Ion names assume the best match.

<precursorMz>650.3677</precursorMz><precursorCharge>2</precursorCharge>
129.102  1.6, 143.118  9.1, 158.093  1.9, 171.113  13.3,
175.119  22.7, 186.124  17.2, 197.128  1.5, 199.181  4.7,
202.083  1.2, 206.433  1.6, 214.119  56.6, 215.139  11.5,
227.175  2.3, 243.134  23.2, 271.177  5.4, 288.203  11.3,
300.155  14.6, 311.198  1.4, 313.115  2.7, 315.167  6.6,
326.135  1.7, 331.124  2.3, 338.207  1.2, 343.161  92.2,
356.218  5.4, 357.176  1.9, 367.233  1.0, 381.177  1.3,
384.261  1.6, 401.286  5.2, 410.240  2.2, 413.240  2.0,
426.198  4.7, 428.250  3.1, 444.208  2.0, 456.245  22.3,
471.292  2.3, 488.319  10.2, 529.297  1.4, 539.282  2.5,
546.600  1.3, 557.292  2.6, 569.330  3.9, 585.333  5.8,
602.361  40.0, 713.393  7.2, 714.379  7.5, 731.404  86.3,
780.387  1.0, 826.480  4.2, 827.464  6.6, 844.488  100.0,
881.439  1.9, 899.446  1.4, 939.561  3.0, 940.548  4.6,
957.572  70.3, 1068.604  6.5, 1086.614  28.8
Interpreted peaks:
- y1-17, 158.093
- y1, 175.119
- a2, 186.124
- int LL-28, 199.181
- int NS, 202.083
- b2, 214.119
- int LE-28, 215.139
- int LL, 227.175
- int LE, 243.134
- y2-17, 271.177
- y2, 288.203
- int ENS-18, 313.115
- a3, 315.167
- int ENS, 331.124
- int LEL-18, 338.207
- b3, 343.161
- int LEL, 356.218
- int LEN, 357.176
- y3-17, 384.261
- y3, 401.286
- a4, 428.250
- int LENS, 444.208
- b4, 456.245
- y4-17, 471.292
- y4, 488.319
- b5, 569.330
- y5-17, 585.333
- y5, 602.361
- y6-18, 713.393
- y6-17, 714.379
- y6, 731.404
- y7-18, 826.480
- y7-17, 827.464
- y7, 844.488
- b8-18, 881.439
- b8, 899.446
- y8-18, 939.561
- y8-17, 940.548
- y8, 957.572
- y9-18, 1068.604
- y9, 1086.614
Sequence: (carb)-GLELLENSLLR
Conf.: very strong, 99%
Calculated monoisotopic mass: 1298.7194 Da
Mass error: +1.1 ppm
Precursor neutral mass: 1298.721 Da
Residues the ladder does not order: G1-L2

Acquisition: The specimen is from Homo sapiens. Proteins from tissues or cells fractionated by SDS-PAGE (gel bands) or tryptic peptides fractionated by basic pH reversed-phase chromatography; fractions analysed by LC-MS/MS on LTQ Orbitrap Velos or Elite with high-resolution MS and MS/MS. Experimental condition: clinical group: histologically normal; time: adult; material: CD4+ T cells; extract: basic reversed-phase peptide fractionation; method: basic reversed-phase fractionation, LTQ Orbitrap Elite; fraction: 16. Digestion: trypsin. Dissociation method: HCD.